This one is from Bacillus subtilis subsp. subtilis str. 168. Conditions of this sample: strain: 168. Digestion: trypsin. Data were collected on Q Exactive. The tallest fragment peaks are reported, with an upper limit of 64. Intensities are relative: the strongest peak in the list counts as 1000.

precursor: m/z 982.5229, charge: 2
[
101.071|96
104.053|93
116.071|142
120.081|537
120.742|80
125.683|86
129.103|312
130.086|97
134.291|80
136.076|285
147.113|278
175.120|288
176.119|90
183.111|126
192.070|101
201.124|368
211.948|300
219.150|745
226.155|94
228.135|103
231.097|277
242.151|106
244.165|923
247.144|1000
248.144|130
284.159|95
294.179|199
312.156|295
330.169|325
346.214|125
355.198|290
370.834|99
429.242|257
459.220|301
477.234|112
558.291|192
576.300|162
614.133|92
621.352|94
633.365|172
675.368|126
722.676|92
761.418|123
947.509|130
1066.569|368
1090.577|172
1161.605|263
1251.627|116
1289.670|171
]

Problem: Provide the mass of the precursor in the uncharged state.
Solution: The m/z less the proton mass (1.00728), all multiplied by 2, is 1963.031 Da.

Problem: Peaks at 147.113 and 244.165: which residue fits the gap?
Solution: The residue mass of proline (P) is 97.053, which matches the gap of 97.052.

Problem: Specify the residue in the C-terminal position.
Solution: Lysine [K].

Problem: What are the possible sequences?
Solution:
  VFVTEVQAE[+14.0157]SVQFLEPK [90%]

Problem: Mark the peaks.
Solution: b2 at 247.14, y2 at 244.17, a2 at 219.15, Imm-F at 120.08, int VT at 201.12, y1-H2O at 129.10, y3-H2O at 355.20, y1 at 147.11, int TE at 231.10, y10 at 1161.61, b5-H2O at 558.29, y9 at 1090.58, y5 at 633.37, y11 at 1289.67, b5 at 576.30, y8 at 947.51, int VT-H2O at 183.11, b6 at 675.37, b3 at 346.21, y6 at 761.42, int FVTE at 477.23, int VQ at 228.14, y1-NH3 at 130.09, Imm-Q at 101.07, y2-H2O at 226.16

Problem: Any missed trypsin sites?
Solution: No missed cleavages.

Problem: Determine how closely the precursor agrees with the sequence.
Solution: The theoretical m/z is 982.5224, which gives an error of +0.5 ppm.

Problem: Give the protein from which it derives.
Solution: Single-stranded DNA-binding protein A (ssbA, P37455), residues 90 to 106.